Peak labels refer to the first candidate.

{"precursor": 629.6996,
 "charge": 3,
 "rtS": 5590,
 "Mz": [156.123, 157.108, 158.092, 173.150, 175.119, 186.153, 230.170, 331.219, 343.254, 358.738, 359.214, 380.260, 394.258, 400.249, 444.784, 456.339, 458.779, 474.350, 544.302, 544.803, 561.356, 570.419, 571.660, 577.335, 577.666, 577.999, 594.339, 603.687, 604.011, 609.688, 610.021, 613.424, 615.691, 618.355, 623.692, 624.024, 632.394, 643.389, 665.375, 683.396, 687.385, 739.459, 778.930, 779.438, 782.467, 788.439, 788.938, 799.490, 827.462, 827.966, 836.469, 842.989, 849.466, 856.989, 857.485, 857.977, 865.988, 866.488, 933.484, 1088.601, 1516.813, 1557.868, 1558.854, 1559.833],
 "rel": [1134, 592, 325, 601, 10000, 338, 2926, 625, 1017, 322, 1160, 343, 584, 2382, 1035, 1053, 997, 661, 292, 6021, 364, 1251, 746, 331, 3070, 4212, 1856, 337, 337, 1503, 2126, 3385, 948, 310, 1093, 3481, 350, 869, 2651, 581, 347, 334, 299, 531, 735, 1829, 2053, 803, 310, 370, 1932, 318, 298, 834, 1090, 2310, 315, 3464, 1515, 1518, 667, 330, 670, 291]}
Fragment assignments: 175.119 y1 +R, 331.219 y2 +R, 799.490 y7, 400.249 y7++, 359.214 b1 +[+229.1629]-E, 358.738 b2++ +K[+229.1629], 394.258 b3++ +A, 458.779 b4++ +E, 1088.601 b6 +GD, 544.803 b6++, 594.339 b7++ +V, 665.375 b9++ +AA, 856.989 b12++ +LNR, 157.108 y1-H2O, 158.092 y1-NH3, 683.396 y6-NH3, 782.467 y7-NH3, 623.692 precursor-H2O+++, 624.024 precursor-NH3+++, 230.170 whole tag, 857.485 b12++ M+1
Proposed peptide: [+229.1629]-EK[+229.1629]AEGDVAALNRR
Confidence in the match: confident
Modifications: a TMT 6/10/11-plex tag on the N-terminus and a TMT 6/10/11-plex tag on K2
Precursor mass error: +1.6 ppm
Intensity explained: 48%
Source protein: Tropomyosin alpha-4 chain (TPM4, P67936)
Neutral mass: 1886.077 Da
Residues the ladder does not order: G5-D6, L10-N11

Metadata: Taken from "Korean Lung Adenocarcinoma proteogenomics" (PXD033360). The sample was obtained from Homo sapiens. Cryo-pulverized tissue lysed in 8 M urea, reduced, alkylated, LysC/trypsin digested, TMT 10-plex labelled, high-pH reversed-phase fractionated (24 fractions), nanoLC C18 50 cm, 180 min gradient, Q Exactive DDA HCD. Protein digestion was performed with trypsin. Peptides were fragmented with HCD and the spectra were recorded on Q Exactive.